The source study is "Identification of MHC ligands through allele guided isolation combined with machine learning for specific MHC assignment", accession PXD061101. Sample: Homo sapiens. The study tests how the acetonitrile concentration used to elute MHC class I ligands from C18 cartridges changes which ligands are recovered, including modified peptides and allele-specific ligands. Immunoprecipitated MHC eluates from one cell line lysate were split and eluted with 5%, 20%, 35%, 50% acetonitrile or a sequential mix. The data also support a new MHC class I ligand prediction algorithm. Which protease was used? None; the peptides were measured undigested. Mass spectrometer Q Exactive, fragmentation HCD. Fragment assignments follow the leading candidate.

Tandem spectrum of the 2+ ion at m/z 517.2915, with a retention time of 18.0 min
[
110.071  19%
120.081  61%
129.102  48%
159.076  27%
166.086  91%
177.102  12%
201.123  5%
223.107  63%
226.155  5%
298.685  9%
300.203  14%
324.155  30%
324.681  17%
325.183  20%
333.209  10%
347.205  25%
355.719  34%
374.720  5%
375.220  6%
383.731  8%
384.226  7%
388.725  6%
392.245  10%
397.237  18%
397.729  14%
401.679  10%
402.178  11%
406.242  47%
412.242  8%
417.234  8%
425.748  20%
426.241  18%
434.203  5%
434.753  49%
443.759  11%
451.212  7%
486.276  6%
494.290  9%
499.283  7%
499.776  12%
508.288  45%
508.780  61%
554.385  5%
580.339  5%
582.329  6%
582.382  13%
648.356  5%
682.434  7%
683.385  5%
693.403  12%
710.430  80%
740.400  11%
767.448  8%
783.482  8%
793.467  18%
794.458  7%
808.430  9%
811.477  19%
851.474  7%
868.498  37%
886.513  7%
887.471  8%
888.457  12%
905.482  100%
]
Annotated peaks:
y1: 166.086
y2: 223.107
y3: 324.155
y7: 808.430
y8: 905.482
b2: 226.155
b6: 710.430
b6++: 355.719
b7: 811.477
b7++: 406.242
b8: 868.498
b8++: 434.753
y4-H2O: 434.203
y8-H2O: 887.471
y8-NH3: 888.457
b6-NH3: 693.403
b6-NH3++: 347.205
b7-H2O: 793.467
b7-NH3: 794.458
b7-H2O++: 397.237
b7-NH3++: 397.729
b8-NH3: 851.474
b8-H2O++: 425.748
b8-NH3++: 426.241
a6: 682.434
a7: 783.482
precursor-H2O++: 508.288
precursor-NH3++: 508.780
internal TG: 159.076
internal SL: 201.123
internal PRSLQT: 683.385
imm. F: 120.081
Peptide matches:
1. KPRSLQTGF | very strong
Molecular formula: C46H76N14O13; Theoretical neutral mass: 1032.5716 Da; Error: -3.1 ppm; Share of listed intensity explained: 74%; Backbone bonds with an ion: 5 of 8; Measured neutral mass: 1032.568 Da